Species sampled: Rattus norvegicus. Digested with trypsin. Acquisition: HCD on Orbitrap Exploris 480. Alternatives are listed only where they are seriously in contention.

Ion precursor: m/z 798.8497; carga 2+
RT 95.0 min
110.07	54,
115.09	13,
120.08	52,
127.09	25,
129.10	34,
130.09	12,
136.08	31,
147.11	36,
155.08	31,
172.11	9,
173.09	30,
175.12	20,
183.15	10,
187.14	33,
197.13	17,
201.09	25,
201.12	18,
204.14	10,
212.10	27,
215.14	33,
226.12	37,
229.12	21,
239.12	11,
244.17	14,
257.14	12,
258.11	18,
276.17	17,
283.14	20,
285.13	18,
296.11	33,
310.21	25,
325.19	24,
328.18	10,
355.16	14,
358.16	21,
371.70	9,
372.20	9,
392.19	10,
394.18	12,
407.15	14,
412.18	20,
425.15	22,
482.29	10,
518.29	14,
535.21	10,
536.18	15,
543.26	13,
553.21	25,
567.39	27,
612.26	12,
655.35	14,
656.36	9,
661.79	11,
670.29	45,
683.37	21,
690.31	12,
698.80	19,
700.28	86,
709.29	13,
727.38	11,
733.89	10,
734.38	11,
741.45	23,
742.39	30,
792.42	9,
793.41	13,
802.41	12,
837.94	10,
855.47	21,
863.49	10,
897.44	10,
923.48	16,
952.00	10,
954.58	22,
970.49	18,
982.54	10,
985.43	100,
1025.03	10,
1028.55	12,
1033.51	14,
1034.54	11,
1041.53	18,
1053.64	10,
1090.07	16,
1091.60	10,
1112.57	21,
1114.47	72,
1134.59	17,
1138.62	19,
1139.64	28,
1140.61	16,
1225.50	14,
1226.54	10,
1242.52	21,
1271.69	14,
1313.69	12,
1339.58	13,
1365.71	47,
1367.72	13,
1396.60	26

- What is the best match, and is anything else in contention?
  1. AEGPQEWVFQEC[+45.9877]K, almost certain

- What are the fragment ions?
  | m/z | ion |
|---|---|
| 147.11 | y1 |
| 296.11 | y2 |
| 425.15 | y3 |
| 553.21 | y4 |
| 700.28 | y5 |
| 985.43 | y7 |
| 1114.47 | y8 |
| 1242.52 | y9 |
| 1339.58 | y10 |
| 670.29 | y10++ |
| 1396.60 | y11 |
| 698.80 | y11++ |
| 201.09 | b2 |
| 258.11 | b3 |
| 355.16 | b4 |
| 612.26 | b6 |
| 129.10 | y1-H2O |
| 130.09 | y1-NH3 |
| 407.15 | y3-H2O |
| 536.18 | y4-NH3 |
| 1225.50 | y9-NH3 |
| 661.79 | y10-NH3++ |
| 173.09 | a2 |
| 283.14 | int. GPQ |
| 412.18 | int. EGPQ |
| 543.26 | int. QEWV |
| 120.08 | Imm-F |

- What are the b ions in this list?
  b2, b3, b4 and b6.